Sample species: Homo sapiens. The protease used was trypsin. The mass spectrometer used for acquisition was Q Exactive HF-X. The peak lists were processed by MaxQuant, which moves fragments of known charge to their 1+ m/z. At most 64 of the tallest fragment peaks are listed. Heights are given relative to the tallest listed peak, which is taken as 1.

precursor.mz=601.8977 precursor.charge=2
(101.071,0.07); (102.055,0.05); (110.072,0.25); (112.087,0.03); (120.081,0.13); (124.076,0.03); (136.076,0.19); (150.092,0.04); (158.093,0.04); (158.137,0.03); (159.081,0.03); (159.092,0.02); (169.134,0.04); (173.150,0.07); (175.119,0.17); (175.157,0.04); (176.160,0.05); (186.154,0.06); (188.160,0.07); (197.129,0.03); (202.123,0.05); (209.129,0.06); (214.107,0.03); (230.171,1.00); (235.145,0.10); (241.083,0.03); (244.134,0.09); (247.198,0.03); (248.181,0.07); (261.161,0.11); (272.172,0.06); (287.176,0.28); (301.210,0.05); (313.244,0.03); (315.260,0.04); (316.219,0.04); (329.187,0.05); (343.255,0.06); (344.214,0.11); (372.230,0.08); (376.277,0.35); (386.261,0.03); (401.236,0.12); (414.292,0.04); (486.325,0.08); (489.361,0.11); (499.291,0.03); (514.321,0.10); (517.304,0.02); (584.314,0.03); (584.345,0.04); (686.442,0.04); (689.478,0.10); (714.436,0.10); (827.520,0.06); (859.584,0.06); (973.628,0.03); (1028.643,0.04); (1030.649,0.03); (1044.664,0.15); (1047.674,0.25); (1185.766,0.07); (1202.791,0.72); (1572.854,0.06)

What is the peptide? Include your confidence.
#1 [TMT6plex]-NGLSLLK[TMT6plex] (90%)

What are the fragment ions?
230.171: tag ion; 316.219: a1; 344.214: b1; 376.277: y1; 401.236: b2; 486.325: a3; 489.361: y2; 514.321: b3; 686.442: a5; 689.478: y4; 714.436: b5; 827.520: b6; 859.584: y6; 1202.791: parent

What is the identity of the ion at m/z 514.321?
The peak at m/z 514.321 is the ion b3, which here means the first 3 residues (NGL), charge 1+.

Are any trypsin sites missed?
None were missed.